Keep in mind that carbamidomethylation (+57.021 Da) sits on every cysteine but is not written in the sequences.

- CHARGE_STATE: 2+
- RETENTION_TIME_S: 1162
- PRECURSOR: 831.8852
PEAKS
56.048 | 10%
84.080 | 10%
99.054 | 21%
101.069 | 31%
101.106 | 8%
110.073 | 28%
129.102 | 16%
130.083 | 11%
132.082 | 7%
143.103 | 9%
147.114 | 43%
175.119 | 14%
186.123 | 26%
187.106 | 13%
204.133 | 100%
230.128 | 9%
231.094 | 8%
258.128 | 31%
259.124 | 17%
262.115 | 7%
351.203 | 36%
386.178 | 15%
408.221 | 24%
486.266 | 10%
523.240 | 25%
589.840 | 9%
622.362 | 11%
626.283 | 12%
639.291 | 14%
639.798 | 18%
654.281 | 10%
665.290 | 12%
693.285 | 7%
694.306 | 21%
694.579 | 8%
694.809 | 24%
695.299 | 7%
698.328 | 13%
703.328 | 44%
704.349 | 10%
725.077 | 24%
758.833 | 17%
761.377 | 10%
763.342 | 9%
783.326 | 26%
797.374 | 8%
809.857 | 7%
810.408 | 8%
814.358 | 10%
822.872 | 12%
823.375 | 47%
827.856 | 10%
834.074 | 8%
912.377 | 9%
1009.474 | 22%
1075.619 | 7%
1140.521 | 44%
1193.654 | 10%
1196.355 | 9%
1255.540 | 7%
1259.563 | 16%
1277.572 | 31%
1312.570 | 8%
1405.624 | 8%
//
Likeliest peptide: AWQHMEEETLGFGK
Confidence: confident, 99%
Other contenders: none
Modified residues: none
Monoisotopic mass: 1661.7508 Da
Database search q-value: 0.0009
Source protein: Acrosin-binding protein (ACRBP, A0A9L0R2I4)
Location: 478-491
Observed mass: 1661.756 Da
Residues whose order the peaks leave open: A1-W2, T9-L10
Assigned peaks: immonium K-NH3 84.08; immonium Q 101.07; immonium K 101.11; immonium H 110.07; y1-H2O 129.10; y1 147.11; y2-H2O 186.12; y2-NH3 187.11; y2 204.13; a2 230.13; b2 258.13; y3 351.20; b3 386.18; y4 408.22; b4 523.24; y6 622.36; a5 626.28; y11(2+) 639.29; y11(2+) iso1 639.80; b5 654.28; y12-H2O(2+) 694.31; y12-NH3(2+) 694.81; y12(2+) 703.33; b13(2+) 758.83; b6 783.33; precursor-H2O(2+) 822.87; precursor-NH3(2+) 823.38; b7 912.38; y9 1009.47; y10 1140.52; b10 1255.54; y11-H2O 1259.56; y11 1277.57; b11 1312.57; y12 1405.62

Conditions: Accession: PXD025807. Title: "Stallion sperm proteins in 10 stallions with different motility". The sample originates from Equus caballus. Sample details: material: spermatozoa; method: reversed-phase UHPLC, positive ESI, Q-TOF, auto MS/MS, label-free. Digestion was done with trypsin. Precursor fragmentation: CID.